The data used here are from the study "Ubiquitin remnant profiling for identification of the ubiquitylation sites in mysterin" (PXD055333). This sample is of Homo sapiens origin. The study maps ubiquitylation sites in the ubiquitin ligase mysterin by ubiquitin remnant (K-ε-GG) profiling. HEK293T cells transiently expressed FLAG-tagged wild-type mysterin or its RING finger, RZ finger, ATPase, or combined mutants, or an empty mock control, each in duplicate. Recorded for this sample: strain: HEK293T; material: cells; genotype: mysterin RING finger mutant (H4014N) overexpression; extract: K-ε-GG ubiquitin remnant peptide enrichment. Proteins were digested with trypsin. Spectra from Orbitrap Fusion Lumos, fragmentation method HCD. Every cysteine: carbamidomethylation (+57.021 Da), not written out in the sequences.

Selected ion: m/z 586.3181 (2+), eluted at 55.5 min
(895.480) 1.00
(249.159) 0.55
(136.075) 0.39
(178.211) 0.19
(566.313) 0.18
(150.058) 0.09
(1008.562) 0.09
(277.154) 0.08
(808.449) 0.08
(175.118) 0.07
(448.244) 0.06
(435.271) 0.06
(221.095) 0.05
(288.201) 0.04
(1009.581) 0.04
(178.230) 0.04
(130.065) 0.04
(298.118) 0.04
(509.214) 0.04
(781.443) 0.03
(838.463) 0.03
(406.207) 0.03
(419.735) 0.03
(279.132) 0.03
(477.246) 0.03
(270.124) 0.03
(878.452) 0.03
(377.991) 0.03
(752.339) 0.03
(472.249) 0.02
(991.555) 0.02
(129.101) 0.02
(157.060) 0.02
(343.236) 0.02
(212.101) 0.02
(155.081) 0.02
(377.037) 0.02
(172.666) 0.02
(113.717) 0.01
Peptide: YISK(+114.04)MFLR
How sure: 99%
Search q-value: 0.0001
Organism: Homo sapiens
Order taken from the database: none
Identified fragments: 136.075 is immonium Y, 175.118 is y(1), 249.159 is a(2), 277.154 is b(2), 288.201 is y(2), 435.271 is y(3), 448.244 is y(6)++, 566.313 is y(4), 808.449 is y(5), 878.452 is y(6)-NH3, 895.480 is y(6), 1008.562 is y(7)